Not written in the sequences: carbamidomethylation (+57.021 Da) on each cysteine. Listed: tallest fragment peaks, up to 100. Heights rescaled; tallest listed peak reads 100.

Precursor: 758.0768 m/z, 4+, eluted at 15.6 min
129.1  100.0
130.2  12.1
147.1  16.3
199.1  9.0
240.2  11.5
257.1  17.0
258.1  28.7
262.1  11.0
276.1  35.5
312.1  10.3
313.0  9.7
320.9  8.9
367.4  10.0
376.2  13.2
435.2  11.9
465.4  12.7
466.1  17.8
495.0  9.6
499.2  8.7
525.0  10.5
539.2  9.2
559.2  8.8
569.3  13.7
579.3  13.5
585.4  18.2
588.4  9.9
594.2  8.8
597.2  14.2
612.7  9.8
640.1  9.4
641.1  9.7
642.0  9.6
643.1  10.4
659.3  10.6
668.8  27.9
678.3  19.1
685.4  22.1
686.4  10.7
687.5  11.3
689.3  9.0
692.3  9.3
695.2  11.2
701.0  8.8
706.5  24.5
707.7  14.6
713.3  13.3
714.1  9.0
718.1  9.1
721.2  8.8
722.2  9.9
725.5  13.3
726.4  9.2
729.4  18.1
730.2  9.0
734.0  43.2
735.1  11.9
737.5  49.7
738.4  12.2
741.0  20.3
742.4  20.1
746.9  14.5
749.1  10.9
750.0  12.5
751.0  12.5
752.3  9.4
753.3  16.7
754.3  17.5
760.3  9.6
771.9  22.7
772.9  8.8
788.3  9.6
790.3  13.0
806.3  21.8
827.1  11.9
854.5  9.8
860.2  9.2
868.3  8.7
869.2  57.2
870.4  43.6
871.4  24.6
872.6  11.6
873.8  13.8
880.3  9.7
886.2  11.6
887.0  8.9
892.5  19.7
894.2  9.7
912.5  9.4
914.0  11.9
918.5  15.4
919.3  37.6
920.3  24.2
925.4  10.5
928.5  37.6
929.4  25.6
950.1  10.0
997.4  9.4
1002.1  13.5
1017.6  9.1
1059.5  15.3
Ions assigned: 129.1: y1-H2O+ or b2++, 869.2: y7+, 734.0: p-H3PO4++++, 928.5: y16-H3PO4++, 276.1: y2+, 771.9: y13++, 257.1: b2+, 147.1: y1+, 569.3: b5+, 465.4: b8++, 641.1: y5+, 997.4: y8+
Ranked matches:
1. KKPSQVM[+15.9949]NFDS[+79.9663]EEEDTAKPMSYDEK (good, 85%)
Mods: oxidation on M7 and phosphorylation on S11
Monoisotopic mass: 3028.2719 Da
Mass error: +2.0 ppm
Explained intensity: 23%
Source protein: Homeotic protein female sterile (fs(1)h, P13709)
Protein positions: 933-957

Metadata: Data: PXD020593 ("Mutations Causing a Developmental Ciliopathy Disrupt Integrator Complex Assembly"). The study covers Drosophila melanogaster and Homo sapiens. Experimental condition: strain: S2. The digesting enzyme was trypsin. Spectra were acquired on Orbitrap Fusion. Fragment tolerance: 0.5 m/z.